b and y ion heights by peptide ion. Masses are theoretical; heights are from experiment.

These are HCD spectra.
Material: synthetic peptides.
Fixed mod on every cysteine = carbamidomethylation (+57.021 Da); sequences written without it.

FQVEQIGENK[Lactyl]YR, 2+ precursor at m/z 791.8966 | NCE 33
175.119, 31% <y1> | 276.134, 93% <b2> | 338.182, 10% <y2> | 375.203, 15% <b3> | 504.245, 6% <b4> | 538.298, 5% <y3> | 632.304, 3% <b5> | 652.341, 18% <y4>
781.384, 9% <y5> | 838.405, 100% <y6> | 951.489, 53% <y7> | 1079.548, 39% <y8> | 1208.591, 74% <y9> | 1307.659, 72% <y10> | 1435.718, 3% <y11>

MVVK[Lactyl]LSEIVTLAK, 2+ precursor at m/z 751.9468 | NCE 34
147.113, 33% <y1> | 218.150, 18% <y2> | 231.116, 100% <b2> | 330.185, 14% <b3> | 331.234, 14% <y3> | 432.282, 46% <y4> | 530.301, 15% <b4> | 531.350, 21% <y5>
587.358, 10% <y10^2> | 643.375, 13% <b11^2> | 644.434, 15% <y6> | 730.417, 32% <b6> | 773.477, 12% <y7> | 860.509, 85% <y8> | 973.593, 99% <y9> | 1272.777, 34% <y11>

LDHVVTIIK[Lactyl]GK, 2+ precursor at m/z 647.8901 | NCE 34
147.113, 13% <y1> | 204.134, 28% <y2> | 229.118, 5% <b2> | 366.177, 100% <b3> | 404.250, 58% <y3> | 446.269, 4% <b8^2> | 465.246, 32% <b4> | 517.334, 26% <y4>
533.835, 28% <y9^2> | 564.314, 15% <b5> | 591.348, 7% <y10^2> | 630.419, 10% <y5> | 665.362, 10% <b6> | 731.466, 37% <y6> | 778.446, 11% <b7> | 830.535, 84% <y7>
891.530, 7% <b8> | 929.603, 34% <y8> | 1066.662, 3% <y9> | 1091.646, 2% <b9> | 1181.689, 1% <y10>

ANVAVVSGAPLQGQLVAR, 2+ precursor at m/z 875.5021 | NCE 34
175.119, 7% <y1> | 186.087, 27% <b2> | 246.156, 6% <y2> | 285.156, 49% <b3> | 345.224, 3% <y3> | 356.193, 39% <b4> | 455.261, 20% <b5> | 458.309, 3% <y4>
491.296, 3% <y9^2> | 526.814, 1% <y10^2> | 554.330, 4% <b6> | 555.325, 1% <y11^2> | 586.367, 1% <y5> | 641.362, 2% <b7> | 643.389, 8% <y6> | 698.383, 1% <b8>
769.420, 2% <b9> | 771.447, 6% <y7> | 884.531, 2% <y8> | 979.557, 1% <b11> | 981.584, 98% <y9> | 1052.621, 16% <y10> | 1109.643, 54% <y11> | 1196.675, 100% <y12>
1295.743, 82% <y13> | 1394.811, 22% <y14> | 1465.849, 9% <y15> | 1504.848, 1% <b16> | 1564.917, 1% <y16>